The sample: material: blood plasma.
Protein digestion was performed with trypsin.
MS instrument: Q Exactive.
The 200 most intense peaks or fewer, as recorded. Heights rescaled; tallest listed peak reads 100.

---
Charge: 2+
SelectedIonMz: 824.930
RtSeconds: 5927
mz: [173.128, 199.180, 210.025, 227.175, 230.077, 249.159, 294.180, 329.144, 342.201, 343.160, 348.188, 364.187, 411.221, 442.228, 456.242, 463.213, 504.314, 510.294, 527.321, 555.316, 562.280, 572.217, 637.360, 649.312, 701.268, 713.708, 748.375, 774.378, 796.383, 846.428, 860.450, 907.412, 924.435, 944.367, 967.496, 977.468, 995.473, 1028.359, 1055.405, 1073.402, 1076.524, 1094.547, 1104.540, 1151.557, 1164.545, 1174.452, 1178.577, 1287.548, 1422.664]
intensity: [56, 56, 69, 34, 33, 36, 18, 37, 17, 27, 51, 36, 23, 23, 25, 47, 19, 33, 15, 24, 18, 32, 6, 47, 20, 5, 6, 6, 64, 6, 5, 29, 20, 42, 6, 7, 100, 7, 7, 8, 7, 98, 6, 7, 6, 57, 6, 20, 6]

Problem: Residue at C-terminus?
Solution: K, lysine.

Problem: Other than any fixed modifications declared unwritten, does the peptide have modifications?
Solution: Negative.

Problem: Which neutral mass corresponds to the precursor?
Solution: Mass (neutral) 1647.845 Da, computed as (m/z − 1.00728) × 2.

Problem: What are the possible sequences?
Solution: LLDNVVAQFSVDGSGK - 99%

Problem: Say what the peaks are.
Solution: 199.18 a2; 227.18 b2; 230.08 internal DN; 329.14 internal DNV; 342.20 b3; 343.16 internal LDN; 348.19 y4; 442.23 internal LDNV; 456.24 b4; 463.21 y5; 555.32 b5; 562.28 y6; 637.36 b6-17; 649.31 y7; 796.38 y8; 907.41 y9-17; 924.44 y9; 977.47 y10-18; 995.47 y10; 1076.52 y11-18; 1094.55 y11; 1422.66 y14

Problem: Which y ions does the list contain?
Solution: y4, y5, y6, y7, y8, y9, y10, y11 and y14.